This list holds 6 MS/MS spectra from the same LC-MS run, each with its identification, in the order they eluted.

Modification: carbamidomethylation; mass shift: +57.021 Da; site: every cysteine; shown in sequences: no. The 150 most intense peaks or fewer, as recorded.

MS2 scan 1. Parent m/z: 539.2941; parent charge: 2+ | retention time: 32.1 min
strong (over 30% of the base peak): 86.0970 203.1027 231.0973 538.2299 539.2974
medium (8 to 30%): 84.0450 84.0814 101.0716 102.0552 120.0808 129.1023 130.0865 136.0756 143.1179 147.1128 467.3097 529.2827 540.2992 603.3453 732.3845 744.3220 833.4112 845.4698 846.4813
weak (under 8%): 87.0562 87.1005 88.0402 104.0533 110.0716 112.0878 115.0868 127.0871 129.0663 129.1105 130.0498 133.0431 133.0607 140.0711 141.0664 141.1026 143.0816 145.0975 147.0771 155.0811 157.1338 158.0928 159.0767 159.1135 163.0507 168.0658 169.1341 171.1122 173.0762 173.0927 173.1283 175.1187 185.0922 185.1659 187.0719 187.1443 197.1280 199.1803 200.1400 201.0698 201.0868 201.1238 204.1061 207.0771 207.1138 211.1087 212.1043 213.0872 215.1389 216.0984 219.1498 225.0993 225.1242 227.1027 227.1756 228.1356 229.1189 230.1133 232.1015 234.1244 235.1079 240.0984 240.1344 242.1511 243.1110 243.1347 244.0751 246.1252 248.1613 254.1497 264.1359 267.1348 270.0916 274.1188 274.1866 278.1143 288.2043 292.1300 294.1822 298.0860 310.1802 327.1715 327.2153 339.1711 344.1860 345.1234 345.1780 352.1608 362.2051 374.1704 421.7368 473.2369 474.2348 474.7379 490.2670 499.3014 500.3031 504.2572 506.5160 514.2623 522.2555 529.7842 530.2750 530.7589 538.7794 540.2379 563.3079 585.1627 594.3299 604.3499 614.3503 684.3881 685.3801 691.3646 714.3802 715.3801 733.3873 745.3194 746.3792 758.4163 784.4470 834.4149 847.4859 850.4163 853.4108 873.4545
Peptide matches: {"TELELQNTK as its M+2 isotope": "very likely"}
Chemical formula: C45H78N12O18 | Share of listed intensity explained: 36% | Cleavages seen: 7 of 8 | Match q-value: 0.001
Fragment ions: 147.1128 [y1 +K]; 248.1613 [y2 +T]; 362.2051 [y3 +N]; 490.2670 [y4 +Q]; 603.3453 [y5 +L]; 732.3845 [y6 +E]; 845.4698 [y7 +L]; 231.0973 [b2 +TE]; 344.1860 [b3 +L]; 714.3802 [b6 +ELQ]; 129.1023 [y1-H2O]; 130.0865 [y1-NH3]; 345.1780 [y3-NH3]; 473.2369 [y4-NH3]; 213.0872 [b2-H2O]; 203.1027 [a2]; 529.2827 [p-H2O²⁺]; 84.0450 [imm. E-H2O]; 84.0814 [imm. K-NH3]; 86.0970 [imm. L/I]; 87.0562 [imm. N]; 101.0716 [imm. Q]; 102.0552 [imm. E]; 87.1005 [imm. L/I 13C]; 204.1061 [a2 13C]; 232.1015 [b2 13C]; 529.7842 [p-H2O²⁺ 13C]; 604.3499 [y5 13C]; 715.3801 [b6 13C]; 733.3873 [y6 13C]

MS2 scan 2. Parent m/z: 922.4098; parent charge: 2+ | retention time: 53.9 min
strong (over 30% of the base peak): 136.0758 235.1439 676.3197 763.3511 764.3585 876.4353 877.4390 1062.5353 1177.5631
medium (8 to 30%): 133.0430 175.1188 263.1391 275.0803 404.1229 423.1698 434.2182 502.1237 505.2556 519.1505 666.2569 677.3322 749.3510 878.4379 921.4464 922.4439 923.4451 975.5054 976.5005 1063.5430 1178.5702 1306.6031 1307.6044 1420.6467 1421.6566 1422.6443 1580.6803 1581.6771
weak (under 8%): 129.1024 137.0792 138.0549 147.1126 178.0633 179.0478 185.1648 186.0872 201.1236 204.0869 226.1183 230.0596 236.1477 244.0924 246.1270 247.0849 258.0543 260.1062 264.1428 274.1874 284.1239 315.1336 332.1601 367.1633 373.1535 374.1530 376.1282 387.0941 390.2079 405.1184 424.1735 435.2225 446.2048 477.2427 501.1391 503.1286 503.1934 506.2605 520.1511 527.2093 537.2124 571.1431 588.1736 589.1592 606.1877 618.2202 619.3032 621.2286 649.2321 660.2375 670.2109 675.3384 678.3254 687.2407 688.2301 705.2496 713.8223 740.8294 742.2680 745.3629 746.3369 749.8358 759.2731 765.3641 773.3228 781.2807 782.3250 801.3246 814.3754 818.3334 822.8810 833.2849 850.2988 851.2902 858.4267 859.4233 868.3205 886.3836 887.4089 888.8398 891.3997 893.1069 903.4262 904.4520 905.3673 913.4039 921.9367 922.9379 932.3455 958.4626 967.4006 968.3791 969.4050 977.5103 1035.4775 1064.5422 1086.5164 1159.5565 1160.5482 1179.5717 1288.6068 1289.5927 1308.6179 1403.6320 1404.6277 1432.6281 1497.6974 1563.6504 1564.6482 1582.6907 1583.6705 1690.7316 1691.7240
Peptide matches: {"YVCNEDSVLSGNACVR as its M+1 isotope": "near certain"}
Chemical formula: C74H119N23O28S2 | Share of listed intensity explained: 78% | Cleavages seen: 14 of 15 | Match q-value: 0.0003
Fragment ions: 175.1188 [y1 +R]; 274.1874 [y2 +V]; 434.2182 [y3 +C]; 505.2556 [y4 +A]; 619.3032 [y5 +N]; 676.3197 [y6 +G]; 763.3511 [y7 +S]; 876.4353 [y8 +L]; 975.5054 [y9 +V]; 1062.5353 [y10 +S]; 1177.5631 [y11 +D]; 1306.6031 [y12 +E]; 1420.6467 [y13 +N]; 1580.6803 [y14 +C]; 263.1391 [b2 +YV]; 423.1698 [b3 +C]; 537.2124 [b4 +N]; 666.2569 [b5 +E]; 781.2807 [b6 +D]; 868.3205 [b7 +S]; 858.4267 [y8-H2O]; 1159.5565 [y11-H2O]; 1288.6068 [y12-H2O]; 1403.6320 [y13-NH3]; 1563.6504 [y14-NH3]; 782.3250 [y14-NH3²⁺]; 649.2321 [b5-NH3]; 850.2988 [b7-H2O]; 851.2902 [b7-NH3]; 235.1439 [a2]; 913.4039 [p-NH3²⁺]; 186.0872 [internal NA]; 201.1236 [internal LS]; 244.0924 [internal NE]; 247.0849 [internal CN-CO]; 260.1062 [internal VC]; 275.0803 [internal CN]; 404.1229 [internal CNE]; 503.1934 [internal VCNE]; 519.1505 [internal CNED]; 133.0430 [imm. C(cam)]; 136.0758 [imm. Y]; 137.0792 [imm. Y 13C]; 236.1477 [a2 13C]; 264.1428 [b2 13C]; 424.1735 [b3 13C]; 435.2225 [y3 13C]; 506.2605 [y4 13C]; 520.1511 [internal CNED 13C]; 764.3585 [y7 13C]; 765.3641 [y7 13C2]; 859.4233 [y8-H2O 13C]; 877.4390 [y8 13C]; 878.4379 [y8 13C2]; 976.5005 [y9 13C]; 977.5103 [y9 13C2]; 1063.5430 [y10 13C]; 1064.5422 [y10 13C2]; 1178.5702 [y11 13C]; 1179.5717 [y11 13C2]; 1307.6044 [y12 13C]; 1308.6179 [y12 13C2]; 1404.6277 [y13-NH3 13C]; 1421.6566 [y13 13C]; 1564.6482 [y14-NH3 13C]; 1581.6771 [y14 13C]; 1582.6907 [y14 13C2]

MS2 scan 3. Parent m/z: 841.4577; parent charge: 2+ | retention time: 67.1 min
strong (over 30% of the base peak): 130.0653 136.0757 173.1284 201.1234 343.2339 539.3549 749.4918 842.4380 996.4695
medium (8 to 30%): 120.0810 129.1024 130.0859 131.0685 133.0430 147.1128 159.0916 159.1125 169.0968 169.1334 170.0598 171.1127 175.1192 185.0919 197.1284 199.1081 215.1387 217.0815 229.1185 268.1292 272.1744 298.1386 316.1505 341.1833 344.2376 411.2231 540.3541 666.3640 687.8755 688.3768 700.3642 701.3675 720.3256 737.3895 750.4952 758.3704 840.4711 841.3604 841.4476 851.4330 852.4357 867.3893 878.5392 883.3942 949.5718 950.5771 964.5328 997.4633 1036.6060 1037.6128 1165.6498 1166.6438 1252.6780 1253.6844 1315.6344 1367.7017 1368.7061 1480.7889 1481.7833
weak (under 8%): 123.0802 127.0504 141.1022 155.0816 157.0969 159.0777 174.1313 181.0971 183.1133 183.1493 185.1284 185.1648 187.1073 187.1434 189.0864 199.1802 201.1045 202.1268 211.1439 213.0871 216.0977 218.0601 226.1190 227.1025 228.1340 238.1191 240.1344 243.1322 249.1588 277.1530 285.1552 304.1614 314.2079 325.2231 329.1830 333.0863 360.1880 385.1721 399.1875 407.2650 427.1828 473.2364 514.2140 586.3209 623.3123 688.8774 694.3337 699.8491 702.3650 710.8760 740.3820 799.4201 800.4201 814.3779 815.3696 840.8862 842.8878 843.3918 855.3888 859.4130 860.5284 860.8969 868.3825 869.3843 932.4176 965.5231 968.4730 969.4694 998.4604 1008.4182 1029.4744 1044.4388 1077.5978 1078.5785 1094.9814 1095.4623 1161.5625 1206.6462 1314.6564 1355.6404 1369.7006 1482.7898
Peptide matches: {"TVIDSESAEPIPVPVK as its M+1 isotope": "near certain"}
Chemical formula: C75H125N17O26 | Share of listed intensity explained: 48% | Cleavages seen: 12 of 15 | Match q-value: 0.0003
Fragment ions: 147.1128 [y1 +K]; 343.2339 [y3 +PV]; 539.3549 [y5 +PV]; 749.4918 [y7 +PI]; 878.5392 [y8 +E]; 949.5718 [y9 +A]; 1036.6060 [y10 +S]; 1165.6498 [y11 +E]; 1252.6780 [y12 +S]; 1367.7017 [y13 +D]; 1480.7889 [y14 +I]; 201.1234 [b2 +TV]; 314.2079 [b3 +I]; 932.4176 [b9]; 1029.4744 [b10 +P]; 129.1024 [y1-H2O]; 130.0859 [y1-NH3]; 325.2231 [y3-H2O]; 860.5284 [y8-H2O]; 183.1133 [b2-H2O]; 411.2231 [b4-H2O]; 173.1284 [a2]; 159.0777 [internal SA]; 169.1334 [internal PV-CO]; 183.1493 [internal PI-CO]; 189.0864 [internal SE-CO]; 197.1284 [internal PV]; 199.1081 [internal EP-CO]; 211.1439 [internal PI]; 217.0815 [internal SE]; 227.1025 [internal EP]; 229.1185 [internal ID]; 298.1386 [internal AEP]; 316.1505 [internal IDS]; 385.1721 [internal SAEP]; 407.2650 [internal PIPV]; 174.1313 [a2 13C]; 202.1268 [b2 13C]; 344.2376 [y3 13C]; 540.3541 [y5 13C]; 750.4952 [y7 13C]; 950.5771 [y9 13C]; 1037.6128 [y10 13C]; 1166.6438 [y11 13C]; 1253.6844 [y12 13C]; 1368.7061 [y13 13C]; 1369.7006 [y13 13C2]; 1481.7833 [y14 13C]; 1482.7898 [y14 13C2]

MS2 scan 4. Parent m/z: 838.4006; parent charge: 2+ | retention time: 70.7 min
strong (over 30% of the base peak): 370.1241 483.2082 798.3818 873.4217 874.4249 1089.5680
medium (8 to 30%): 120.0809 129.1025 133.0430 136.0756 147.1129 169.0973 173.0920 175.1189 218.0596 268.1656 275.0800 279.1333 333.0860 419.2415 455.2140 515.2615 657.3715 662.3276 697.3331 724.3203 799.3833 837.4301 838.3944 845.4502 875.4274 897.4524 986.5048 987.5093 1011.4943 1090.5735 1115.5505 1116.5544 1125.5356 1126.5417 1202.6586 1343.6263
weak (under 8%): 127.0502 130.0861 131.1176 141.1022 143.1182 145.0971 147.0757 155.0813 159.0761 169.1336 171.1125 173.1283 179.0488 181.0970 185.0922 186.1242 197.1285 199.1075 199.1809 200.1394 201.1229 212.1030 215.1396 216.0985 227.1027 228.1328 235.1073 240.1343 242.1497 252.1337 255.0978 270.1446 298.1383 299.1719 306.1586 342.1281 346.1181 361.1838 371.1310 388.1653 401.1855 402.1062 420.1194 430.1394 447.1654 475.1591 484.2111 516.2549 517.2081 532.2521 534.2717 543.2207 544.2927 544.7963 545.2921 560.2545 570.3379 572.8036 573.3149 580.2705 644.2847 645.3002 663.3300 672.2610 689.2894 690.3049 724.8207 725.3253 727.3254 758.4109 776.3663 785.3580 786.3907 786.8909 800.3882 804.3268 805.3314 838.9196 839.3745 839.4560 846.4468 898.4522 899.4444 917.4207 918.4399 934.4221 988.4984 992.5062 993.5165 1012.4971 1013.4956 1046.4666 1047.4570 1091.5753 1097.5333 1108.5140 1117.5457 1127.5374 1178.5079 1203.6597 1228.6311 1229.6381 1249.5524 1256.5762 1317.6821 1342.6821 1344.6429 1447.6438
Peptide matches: {"TACNLEIPNPGFGER as its M+1 isotope": "near certain"}
Chemical formula: C71H111N21O24S | Share of listed intensity explained: 31% | Cleavages seen: 10 of 14 | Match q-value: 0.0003
Fragment ions: 175.1189 [y1 +R]; 361.1838 [y3 +GE]; 662.3276 [y6 +PGF]; 776.3663 [y7 +N]; 873.4217 [y8 +P]; 986.5048 [y9 +I]; 1115.5505 [y10 +E]; 1228.6311 [y11 +L]; 1342.6821 [y12 +N]; 173.0920 [b2 +TA]; 447.1654 [b4 +CN]; 560.2545 [b5 +L]; 689.2894 [b6 +E]; 645.3002 [y6-NH3]; 1097.5333 [y10-H2O]; 155.0813 [b2-H2O]; 430.1394 [b4-NH3]; 543.2207 [b5-NH3]; 672.2610 [b6-NH3]; 785.3580 [b7-NH3]; 145.0971 [a2]; 532.2521 [a5]; 346.1181 [internal ACN]; 388.1653 [internal CNL]; 517.2081 [internal CNLE]; 120.0809 [imm. F]; 133.0430 [imm. C(cam)]; 663.3300 [y6 13C]; 874.4249 [y8 13C]; 875.4274 [y8 13C2]; 987.5093 [y9 13C]; 1116.5544 [y10 13C]; 1229.6381 [y11 13C]

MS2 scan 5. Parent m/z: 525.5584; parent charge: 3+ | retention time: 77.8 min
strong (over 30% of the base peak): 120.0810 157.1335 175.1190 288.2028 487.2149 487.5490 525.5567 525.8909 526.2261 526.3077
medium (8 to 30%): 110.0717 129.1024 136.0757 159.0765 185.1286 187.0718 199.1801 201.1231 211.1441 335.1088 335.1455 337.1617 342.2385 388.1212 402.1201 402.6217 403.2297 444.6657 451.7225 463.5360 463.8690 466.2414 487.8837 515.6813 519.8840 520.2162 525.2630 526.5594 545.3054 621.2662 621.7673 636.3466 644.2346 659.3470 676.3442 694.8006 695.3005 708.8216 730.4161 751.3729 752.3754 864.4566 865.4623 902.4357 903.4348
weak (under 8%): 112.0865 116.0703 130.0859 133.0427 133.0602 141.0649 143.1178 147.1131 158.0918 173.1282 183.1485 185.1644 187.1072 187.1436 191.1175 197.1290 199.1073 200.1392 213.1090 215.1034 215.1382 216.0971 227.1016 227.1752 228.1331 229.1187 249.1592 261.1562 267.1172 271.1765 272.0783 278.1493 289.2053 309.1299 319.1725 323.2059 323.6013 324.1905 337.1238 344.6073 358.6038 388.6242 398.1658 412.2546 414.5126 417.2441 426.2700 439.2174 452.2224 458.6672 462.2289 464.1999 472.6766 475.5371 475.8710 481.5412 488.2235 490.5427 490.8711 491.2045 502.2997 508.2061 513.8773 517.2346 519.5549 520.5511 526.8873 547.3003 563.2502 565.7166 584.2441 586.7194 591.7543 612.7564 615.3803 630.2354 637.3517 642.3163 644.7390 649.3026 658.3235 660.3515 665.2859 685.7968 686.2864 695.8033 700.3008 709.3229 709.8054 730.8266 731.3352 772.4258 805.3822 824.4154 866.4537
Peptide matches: {"DAFGNMEINGAELR and a calcium ion in place of two protons (+37.947 Da), position not fixed by the fragments": "very likely"}
Fragment ions: 175.1190 [y1 +R]; 288.2028 [y2 +L]; 417.2441 [y3 +E]; 545.3054 [y5 +GA]; 659.3470 [y6 +N]; 772.4258 [y7 +I]; 621.2662 [y11²⁺]; 414.5126 [y11³⁺]; 694.8006 [y12²⁺ +F]; 463.5360 [y12³⁺]; 487.2149 [y13³⁺ +A]; 187.0718 [b2 +DA]; 158.0918 [y1-NH3]; 271.1765 [y2-NH3]; 642.3163 [y6-NH3]; 584.2441 [y10-NH3²⁺]; 612.7564 [y11-NH3²⁺]; 685.7968 [y12-H2O²⁺]; 686.2864 [y12-NH3²⁺]; 159.0765 [a2]; 519.5549 [p-H2O³⁺]; 519.8840 [p-NH3³⁺]; 525.5567 [p³⁺]; 112.0865 [imm. R-NH3]; 120.0810 [imm. F]; 289.2053 [y2 13C]; 463.8690 [y12³⁺ 13C]; 464.1999 [y12³⁺ 13C2]; 487.5490 [y13³⁺ 13C]; 487.8837 [y13³⁺ 13C2]; 520.2162 [p-NH3³⁺ 13C]; 520.5511 [p-NH3³⁺ 13C2]; 525.8909 [p³⁺ 13C]; 526.2261 [p³⁺ 13C2]; 526.5594 [p³⁺ 13C3]; 621.7673 [y11²⁺ 13C]; 660.3515 [y6 13C]; 695.3005 [y12²⁺ 13C]; 695.8033 [y12²⁺ 13C2]

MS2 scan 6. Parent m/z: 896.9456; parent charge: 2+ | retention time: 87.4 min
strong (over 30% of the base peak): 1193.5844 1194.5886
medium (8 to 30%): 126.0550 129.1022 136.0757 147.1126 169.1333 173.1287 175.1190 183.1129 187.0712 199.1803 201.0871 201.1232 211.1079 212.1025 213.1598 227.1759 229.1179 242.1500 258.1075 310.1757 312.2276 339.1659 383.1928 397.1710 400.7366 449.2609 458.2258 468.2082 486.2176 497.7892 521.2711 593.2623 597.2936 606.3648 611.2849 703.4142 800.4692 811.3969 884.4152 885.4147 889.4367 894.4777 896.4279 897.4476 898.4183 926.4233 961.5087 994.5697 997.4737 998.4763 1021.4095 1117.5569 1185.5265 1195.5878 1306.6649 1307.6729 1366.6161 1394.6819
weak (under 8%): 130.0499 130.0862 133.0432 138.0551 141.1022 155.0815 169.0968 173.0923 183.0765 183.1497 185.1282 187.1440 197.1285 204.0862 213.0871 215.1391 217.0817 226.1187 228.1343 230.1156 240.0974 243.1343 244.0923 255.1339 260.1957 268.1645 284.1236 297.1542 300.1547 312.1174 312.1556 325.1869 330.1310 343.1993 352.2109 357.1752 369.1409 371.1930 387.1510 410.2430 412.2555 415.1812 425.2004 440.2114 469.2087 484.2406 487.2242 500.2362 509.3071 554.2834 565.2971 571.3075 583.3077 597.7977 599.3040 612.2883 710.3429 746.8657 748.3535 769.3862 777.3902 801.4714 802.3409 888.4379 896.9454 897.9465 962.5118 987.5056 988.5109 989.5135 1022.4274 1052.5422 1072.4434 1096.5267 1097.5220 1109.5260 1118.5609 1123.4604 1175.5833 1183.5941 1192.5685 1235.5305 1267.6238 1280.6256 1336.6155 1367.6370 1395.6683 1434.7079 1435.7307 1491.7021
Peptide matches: {"EVEGALPVADTVWDYK as its M+1 isotope": "near certain"}
Chemical formula: C82H122N18O27 | Share of listed intensity explained: 43% | Cleavages seen: 12 of 15 | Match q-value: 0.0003
Fragment ions: 147.1126 [y1 +K]; 310.1757 [y2 +Y]; 425.2004 [y3 +D]; 611.2849 [y4 +W]; 710.3429 [y5 +V]; 811.3969 [y6 +T]; 926.4233 [y7 +D]; 1096.5267 [y9 +VA]; 1193.5844 [y10 +P]; 597.2936 [y10²⁺]; 1306.6649 [y11 +L]; 229.1179 [b2 +EV]; 415.1812 [b4 +EG]; 486.2176 [b5 +A]; 599.3040 [b6 +L]; 129.1022 [y1-H2O]; 130.0862 [y1-NH3]; 1175.5833 [y10-H2O]; 211.1079 [b2-H2O]; 397.1710 [b4-H2O]; 468.2082 [b5-H2O]; 201.1232 [a2]; 458.2258 [a5]; 571.3075 [a6]; 240.0974 [internal EGA-H2O]; 242.1500 [internal GAL]; 258.1075 [internal EGA]; 268.1645 [internal PVA]; 357.1752 [internal VEGA]; 371.1930 [internal EGAL]; 383.1928 [internal PVAD]; 484.2406 [internal PVADT]; 583.3077 [internal PVADTV]; 136.0757 [imm. Y]; 469.2087 [b5-H2O 13C]; 487.2242 [b5 13C]; 597.7977 [y10²⁺ 13C]; 612.2883 [y4 13C]; 1097.5220 [y9 13C]; 1194.5886 [y10 13C]; 1195.5878 [y10 13C2]; 1307.6729 [y11 13C]

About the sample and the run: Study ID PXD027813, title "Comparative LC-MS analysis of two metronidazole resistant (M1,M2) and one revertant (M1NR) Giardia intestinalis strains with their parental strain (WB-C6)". Origin (species): Giardia lamblia ATCC 50803. Trophozoites grown to 80% confluence in TYI-S-33, PBS-washed pellets lysed in octyl glucopyranoside/6 M urea, reduced, alkylated, on-filter trypsin digest; label-free 150 min C18 reversed-phase gradient on Q Exactive Plus Orbitrap. Conditions of this sample: material: trophozoite cells; medium: TYI-S-33; strain: WB-C6; genotype: parental, metronidazole sensitive. Proteolytic enzyme: trypsin. Tandem mass spectra were obtained on Q Exactive Plus by means of HCD fragmentation.